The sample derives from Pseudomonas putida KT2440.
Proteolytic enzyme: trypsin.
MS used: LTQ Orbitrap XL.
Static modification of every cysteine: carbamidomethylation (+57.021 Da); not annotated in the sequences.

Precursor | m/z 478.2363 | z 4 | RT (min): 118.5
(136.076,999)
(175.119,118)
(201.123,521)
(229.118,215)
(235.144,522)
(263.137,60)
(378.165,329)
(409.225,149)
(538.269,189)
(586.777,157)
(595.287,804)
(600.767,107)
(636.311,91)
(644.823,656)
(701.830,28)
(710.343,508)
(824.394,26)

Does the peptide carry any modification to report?
No modifications to list.

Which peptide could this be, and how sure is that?
YVDLMVNEETRHTFR (confidence 99%)

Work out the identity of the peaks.
imm(Y): 136.076
y1: 175.119
int. DL-CO: 201.123
int. DL: 229.118
a2: 235.144
b2: 263.137
b3: 378.165
y6^2: 409.225
y8^2: 538.269
y9-NH3^2: 586.777
y9^2: 595.287
y10-NH3^2: 636.311
y10^2: 644.823
y11-NH3^2: 701.830
y11^2: 710.343
y13^2: 824.394